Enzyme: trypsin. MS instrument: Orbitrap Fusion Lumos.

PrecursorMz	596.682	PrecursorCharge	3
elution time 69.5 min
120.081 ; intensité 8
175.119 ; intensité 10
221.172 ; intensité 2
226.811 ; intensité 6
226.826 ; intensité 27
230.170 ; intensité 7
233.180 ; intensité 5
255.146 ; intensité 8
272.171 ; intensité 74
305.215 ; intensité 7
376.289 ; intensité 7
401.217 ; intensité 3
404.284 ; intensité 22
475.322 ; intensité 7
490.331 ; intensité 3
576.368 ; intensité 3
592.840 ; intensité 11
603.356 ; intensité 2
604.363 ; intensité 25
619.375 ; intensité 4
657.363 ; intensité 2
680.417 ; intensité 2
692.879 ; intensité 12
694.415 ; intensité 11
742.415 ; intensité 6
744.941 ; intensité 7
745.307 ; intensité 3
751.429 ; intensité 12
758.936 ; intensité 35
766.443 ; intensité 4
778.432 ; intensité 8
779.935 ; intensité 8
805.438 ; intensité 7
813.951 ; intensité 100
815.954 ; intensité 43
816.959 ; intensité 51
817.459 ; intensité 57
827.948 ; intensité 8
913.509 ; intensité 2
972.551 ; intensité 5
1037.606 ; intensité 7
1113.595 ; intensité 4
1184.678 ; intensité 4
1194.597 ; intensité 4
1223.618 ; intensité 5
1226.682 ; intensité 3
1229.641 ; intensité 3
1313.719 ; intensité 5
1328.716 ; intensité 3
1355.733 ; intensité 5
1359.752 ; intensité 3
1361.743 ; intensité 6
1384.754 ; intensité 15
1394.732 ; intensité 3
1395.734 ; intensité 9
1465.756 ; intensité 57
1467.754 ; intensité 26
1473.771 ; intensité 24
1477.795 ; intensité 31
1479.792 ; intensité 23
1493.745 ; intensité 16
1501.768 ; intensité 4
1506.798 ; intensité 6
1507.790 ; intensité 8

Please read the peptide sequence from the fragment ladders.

Precursor m/z 596.682 at 3+ works out to 1787.024 Da neutral mass.

y series, read from the C-terminus, beginning at water plus a proton (19.018):
y1 175.119: +156.101 = R
y2 272.171: +97.052 = P
y3 401.217: +129.046 = E
y ion 1037.606: +636.389 = a stretch that the mass alone does not identify
y ion 1184.678: +147.072 = F
y ion 1313.719: +129.041 = E
y ion 1384.754: +71.035 = A
Whole peptide (MH+) minus the last y ion: 403.28 = V with the terminal +304.21

b ladder (N-terminus first), start = proton (1.007):
b1 404.284: +403.277 = V with the terminal +304.21
b2 475.322: +71.038 = A
b3 604.363: +129.041 = E
b4 751.429: +147.066 = F

These singly charged ions give only part of the sequence: (+304.21)-VAEF[636.389]EPR.

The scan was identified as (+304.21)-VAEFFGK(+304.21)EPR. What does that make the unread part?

The gap of 636.389 is FGK(+304.21), calculated 636.392.
Whole peptide: calculated 1787.023 Da, measured 1787.024.

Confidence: 0.99
Assignments:
y1: 175.119
y2: 272.171
y3: 401.217
y6: 1037.606
y7: 1184.678
y7^2: 592.840
y8: 1313.719
y8^2: 657.363
y9: 1384.754
y9^2: 692.879
b1: 404.284
b2: 475.322
b3: 604.363
b4: 751.429
b7^2: 694.415
b8^2: 758.936
y2-NH3: 255.146
a1: 376.289
a3: 576.368
int. GK(+304.21)E: 619.375
int. FGK(+304.21)E: 766.443
F immonium: 120.081
cleaved tag: 305.215